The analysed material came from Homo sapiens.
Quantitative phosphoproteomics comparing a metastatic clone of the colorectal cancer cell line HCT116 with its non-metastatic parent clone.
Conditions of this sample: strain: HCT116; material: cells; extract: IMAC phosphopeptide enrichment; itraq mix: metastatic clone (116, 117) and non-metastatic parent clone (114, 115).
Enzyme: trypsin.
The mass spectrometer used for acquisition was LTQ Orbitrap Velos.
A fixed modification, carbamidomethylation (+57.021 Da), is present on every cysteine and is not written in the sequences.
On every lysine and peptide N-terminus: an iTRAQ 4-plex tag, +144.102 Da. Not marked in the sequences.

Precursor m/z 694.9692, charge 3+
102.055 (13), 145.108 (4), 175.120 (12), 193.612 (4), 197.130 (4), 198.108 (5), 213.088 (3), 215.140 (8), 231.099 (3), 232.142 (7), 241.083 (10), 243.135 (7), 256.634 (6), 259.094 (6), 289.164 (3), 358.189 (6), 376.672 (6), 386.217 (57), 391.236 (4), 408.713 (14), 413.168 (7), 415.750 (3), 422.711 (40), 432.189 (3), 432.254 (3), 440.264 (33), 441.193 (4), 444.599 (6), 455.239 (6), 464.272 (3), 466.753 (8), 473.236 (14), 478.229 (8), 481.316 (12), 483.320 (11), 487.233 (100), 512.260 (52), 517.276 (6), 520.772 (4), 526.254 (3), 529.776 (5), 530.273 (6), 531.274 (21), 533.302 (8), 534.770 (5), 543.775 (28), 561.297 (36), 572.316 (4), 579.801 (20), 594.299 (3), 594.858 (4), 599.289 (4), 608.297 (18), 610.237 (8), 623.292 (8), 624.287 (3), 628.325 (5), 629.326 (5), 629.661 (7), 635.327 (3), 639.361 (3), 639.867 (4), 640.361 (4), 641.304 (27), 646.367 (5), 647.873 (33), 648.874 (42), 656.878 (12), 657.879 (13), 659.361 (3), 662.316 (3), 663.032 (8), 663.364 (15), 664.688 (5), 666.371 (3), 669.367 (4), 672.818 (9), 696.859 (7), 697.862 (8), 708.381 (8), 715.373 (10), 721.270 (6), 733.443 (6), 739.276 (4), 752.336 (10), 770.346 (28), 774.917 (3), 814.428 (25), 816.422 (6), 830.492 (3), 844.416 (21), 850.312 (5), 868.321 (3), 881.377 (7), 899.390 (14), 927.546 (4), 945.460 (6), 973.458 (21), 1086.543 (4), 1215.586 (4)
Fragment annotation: y1 (175.12), y2 (232.14), y3 (289.16), y4 (386.22), y4²⁺ (193.61), y6 (610.24), y7 (739.28), y8 (868.32), b2 (432.25), b3 (561.30), b5 (715.37), b5²⁺ (358.19), b6 (844.42), b6²⁺ (422.71), b7 (973.46), b7²⁺ (487.23), b8 (1086.54), b8²⁺ (543.78), b9 (1215.59), b9²⁺ (608.30), b10²⁺ (672.82), y5-H3PO4 (455.24), y6-H3PO4 (512.26), y6-H3PO4²⁺ (256.63), y7-H2O (721.27), y8-H3PO4 (770.35), y8-H2O (850.31), y9-H3PO4 (899.39), b7-H2O²⁺ (478.23), b8-H2O²⁺ (534.77), b9-H2O²⁺ (599.29), a3 (533.30), a6 (816.42), a7 (945.46), prec-H3PO4³⁺ (662.32), internal-EL-CO (215.14), internal-EE-CO (231.10), internal-EE-H2O (241.08), internal-EL (243.14), internal-EE (259.09), internal-EPGE (413.17), internal-PGEEL (526.25), imm. E (102.06), tag ion (145.11)
First choice: RMEPGEELEEEGS(ph)PGGR
Probability correct: 99%
PTMs: phosphorylation on S13; Elemental formula: C78[13C]3H132N24[15N]O35PS; Theoretical neutral mass: 2081.8847 Da; Error: +0.5 ppm; Explained intensity: 55%; Protein match: UPF0696 protein C11orf68 (C11orf68, Q9H3H3); Protein's organism: Homo sapiens; Measured neutral mass: 2081.886 Da